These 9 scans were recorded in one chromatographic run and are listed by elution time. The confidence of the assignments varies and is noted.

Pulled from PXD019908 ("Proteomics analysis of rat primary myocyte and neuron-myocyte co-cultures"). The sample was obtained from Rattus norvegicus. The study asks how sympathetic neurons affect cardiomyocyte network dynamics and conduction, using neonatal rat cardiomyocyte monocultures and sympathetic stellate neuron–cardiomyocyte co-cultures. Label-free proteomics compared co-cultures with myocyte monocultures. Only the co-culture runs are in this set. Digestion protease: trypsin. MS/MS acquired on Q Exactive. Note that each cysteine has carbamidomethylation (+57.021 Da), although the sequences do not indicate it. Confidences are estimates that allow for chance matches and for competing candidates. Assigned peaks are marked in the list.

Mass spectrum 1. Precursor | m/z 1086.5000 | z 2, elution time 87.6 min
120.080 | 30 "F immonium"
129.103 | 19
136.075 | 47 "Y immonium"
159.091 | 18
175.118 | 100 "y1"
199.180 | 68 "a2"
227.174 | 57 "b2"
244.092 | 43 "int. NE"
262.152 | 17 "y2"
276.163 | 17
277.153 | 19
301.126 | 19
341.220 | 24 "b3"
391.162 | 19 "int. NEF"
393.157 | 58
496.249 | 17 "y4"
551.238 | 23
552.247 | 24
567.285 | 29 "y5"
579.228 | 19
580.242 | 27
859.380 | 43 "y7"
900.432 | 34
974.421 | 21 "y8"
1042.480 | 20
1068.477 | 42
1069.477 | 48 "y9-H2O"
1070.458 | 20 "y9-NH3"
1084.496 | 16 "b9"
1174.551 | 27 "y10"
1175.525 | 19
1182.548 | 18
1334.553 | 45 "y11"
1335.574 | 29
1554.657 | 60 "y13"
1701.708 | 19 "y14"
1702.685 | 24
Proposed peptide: LINEFGYCSLDYEAAYSR with an M+1 precursor
Match confidence: almost certain
Next best: none
Modifications: only the fixed ones; Monoisotopic mass: 2169.9677 Da; From protein: Titin (Ttn, A0A8I5ZUN3)

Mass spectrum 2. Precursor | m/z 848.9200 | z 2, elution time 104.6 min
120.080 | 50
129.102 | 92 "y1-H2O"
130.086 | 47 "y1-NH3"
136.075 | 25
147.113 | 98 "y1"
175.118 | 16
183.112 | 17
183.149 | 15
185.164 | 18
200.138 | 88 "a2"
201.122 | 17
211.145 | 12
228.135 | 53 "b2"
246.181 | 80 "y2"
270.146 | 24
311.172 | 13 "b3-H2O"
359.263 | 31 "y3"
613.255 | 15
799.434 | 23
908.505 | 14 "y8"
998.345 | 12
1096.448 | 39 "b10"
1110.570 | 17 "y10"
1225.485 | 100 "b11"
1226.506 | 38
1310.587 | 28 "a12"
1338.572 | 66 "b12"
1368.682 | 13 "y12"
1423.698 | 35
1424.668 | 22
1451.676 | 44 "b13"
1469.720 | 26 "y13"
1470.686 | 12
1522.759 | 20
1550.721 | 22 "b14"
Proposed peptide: NLTEEMAGLDEIIVK + a sodium ion in place of a proton (+21.982 Da) (site open)
Match confidence: highly likely
Next best: none

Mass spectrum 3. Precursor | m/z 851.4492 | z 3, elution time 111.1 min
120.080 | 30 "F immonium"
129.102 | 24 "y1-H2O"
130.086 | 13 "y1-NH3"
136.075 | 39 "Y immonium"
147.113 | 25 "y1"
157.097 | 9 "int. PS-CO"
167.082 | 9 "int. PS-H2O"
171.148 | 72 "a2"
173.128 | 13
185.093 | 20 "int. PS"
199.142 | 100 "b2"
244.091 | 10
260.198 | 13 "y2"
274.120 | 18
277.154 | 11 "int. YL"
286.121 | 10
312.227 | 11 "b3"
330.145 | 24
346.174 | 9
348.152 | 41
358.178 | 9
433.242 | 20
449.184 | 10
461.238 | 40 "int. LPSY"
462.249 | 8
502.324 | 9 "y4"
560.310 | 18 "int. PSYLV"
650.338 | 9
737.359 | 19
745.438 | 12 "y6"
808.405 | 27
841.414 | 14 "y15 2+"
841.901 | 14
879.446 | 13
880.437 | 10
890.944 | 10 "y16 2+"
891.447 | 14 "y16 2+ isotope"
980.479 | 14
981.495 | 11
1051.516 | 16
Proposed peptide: VVLPSYLVN[Deamidated]GGDGFQM[Oxidation]IKDELLK
Match confidence: highly likely
Next best: none
Modifications: deamidation on N9 and oxidation on M16; Monoisotopic mass: 2551.3244 Da; Mass error: +0.5 ppm; From protein: 5'-nucleotidase (Nt5e, P21588)

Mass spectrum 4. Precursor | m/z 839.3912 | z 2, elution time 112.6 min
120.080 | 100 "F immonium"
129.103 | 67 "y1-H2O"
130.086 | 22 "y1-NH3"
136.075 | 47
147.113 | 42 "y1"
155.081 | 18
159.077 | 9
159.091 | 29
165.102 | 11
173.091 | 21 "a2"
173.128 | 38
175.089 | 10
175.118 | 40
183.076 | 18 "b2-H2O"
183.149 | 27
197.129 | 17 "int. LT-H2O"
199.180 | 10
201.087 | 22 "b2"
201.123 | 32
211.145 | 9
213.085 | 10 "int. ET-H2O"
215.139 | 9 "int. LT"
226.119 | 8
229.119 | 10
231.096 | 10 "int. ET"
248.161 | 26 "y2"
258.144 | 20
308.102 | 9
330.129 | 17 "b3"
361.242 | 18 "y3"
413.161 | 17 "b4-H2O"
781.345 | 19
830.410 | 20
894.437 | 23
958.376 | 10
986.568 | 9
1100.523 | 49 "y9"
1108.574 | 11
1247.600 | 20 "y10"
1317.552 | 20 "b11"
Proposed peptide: EAETFPFNPFDLTK, carrying a sodium ion in place of a proton (+21.982 Da) at an undetermined site
Match confidence: highly likely
Next best: none
From protein: Catalase (Cat, P04762)

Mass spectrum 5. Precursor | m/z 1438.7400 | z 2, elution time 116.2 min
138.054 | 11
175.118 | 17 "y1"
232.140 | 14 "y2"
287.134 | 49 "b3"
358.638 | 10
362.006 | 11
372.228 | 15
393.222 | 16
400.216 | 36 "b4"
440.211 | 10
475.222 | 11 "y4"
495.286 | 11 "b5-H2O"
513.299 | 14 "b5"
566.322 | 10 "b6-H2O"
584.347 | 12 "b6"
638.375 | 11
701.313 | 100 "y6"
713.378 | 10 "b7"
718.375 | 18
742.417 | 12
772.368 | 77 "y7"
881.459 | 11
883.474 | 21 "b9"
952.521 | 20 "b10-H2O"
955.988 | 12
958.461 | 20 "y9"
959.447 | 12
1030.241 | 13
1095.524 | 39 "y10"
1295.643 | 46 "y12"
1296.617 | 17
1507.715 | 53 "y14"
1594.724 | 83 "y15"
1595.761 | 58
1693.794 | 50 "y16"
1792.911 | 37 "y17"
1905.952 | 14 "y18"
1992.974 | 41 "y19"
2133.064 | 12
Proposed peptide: TANLLAEGLSLVVSPDSIHSVAPENEGR with an M+1 precursor
Match confidence: almost certain
Next best: none
Modifications: none; Monoisotopic mass: 2874.4723 Da; From protein: Transmembrane protein 43 (Tmem43, Q5XIP9)

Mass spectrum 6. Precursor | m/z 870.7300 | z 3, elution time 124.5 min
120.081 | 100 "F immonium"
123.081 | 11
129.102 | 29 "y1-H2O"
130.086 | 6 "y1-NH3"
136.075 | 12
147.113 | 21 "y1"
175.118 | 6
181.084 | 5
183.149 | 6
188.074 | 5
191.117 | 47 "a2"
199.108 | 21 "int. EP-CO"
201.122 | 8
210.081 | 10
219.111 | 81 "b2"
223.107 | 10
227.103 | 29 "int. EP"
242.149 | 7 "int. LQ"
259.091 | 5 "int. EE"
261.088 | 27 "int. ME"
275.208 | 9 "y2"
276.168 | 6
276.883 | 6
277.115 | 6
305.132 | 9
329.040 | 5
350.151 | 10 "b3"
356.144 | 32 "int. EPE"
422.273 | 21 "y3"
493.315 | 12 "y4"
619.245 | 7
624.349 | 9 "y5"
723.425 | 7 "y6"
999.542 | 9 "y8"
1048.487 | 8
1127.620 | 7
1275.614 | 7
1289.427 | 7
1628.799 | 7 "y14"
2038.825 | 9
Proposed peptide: FAMEPEEFDSDALQEFVMAFKK with an M+1 precursor
Match confidence: highly likely
Next best: none
Modifications: none; Monoisotopic mass: 2608.1866 Da; From protein: Protein disulfide-isomerase A4 (Pdia4, P38659)

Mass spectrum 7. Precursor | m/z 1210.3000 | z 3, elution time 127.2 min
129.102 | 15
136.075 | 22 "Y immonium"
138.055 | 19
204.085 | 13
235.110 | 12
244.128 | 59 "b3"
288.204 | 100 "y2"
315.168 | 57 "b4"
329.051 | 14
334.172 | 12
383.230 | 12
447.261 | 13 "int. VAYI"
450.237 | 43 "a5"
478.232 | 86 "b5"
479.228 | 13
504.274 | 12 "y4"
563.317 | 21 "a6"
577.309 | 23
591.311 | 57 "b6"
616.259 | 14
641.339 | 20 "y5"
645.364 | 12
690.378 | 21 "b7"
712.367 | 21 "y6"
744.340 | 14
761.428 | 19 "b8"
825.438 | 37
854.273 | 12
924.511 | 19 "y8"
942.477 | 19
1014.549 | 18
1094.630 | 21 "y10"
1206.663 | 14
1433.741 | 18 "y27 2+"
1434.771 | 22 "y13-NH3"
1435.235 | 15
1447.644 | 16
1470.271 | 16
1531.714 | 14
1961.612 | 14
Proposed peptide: SGVAYIVAPSGSTADKVVIEACDELGIVLAHTDLR with an M+2 precursor
Match confidence: highly likely
Next best: none
Modifications: only the fixed ones; Monoisotopic mass: 3625.8662 Da; From protein: Bifunctional purine biosynthesis protein ATIC (Atic, O35567)

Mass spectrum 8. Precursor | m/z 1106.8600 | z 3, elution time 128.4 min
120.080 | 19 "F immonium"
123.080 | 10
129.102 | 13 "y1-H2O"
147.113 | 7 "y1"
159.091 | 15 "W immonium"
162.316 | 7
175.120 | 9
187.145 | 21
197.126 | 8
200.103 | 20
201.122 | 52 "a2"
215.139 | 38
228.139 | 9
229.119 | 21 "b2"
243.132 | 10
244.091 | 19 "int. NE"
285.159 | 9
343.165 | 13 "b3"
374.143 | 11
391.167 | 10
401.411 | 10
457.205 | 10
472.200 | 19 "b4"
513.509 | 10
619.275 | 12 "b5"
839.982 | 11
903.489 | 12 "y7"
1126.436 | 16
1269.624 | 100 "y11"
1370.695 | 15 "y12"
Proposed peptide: DLNEFVSWLEEADNIATTPPGDEEQLKEK with an M+1 precursor
Match confidence: more likely than not
Next best: DLNEFVSWLEEADN[Deamidated]IATTPPGDEEQLKEK (less likely)
From protein: Dystrophin (Dmd, P11530)

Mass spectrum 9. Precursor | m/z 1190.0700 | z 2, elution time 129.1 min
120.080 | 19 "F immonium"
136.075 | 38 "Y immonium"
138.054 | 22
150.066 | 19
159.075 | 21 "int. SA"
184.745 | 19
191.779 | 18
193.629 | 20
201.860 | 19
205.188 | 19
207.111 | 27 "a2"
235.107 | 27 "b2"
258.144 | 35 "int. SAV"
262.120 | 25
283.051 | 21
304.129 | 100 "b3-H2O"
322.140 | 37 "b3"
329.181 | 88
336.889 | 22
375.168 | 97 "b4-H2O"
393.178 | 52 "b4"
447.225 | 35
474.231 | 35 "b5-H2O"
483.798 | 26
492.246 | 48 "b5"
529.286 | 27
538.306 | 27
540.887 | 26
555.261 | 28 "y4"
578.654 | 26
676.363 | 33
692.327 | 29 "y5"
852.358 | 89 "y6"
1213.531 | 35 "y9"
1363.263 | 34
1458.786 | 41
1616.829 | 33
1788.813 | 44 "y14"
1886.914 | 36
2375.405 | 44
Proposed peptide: AYSAVVFDSLIN[Deamidated]FVCHTCFK
Match confidence: about even
Next best: AYSAVVFDSLINFVCHTCFK with an M+1 precursor (less likely)
From protein: [histone H3]-lysine(4) N-trimethyltransferase (Smyd1, A6IA68)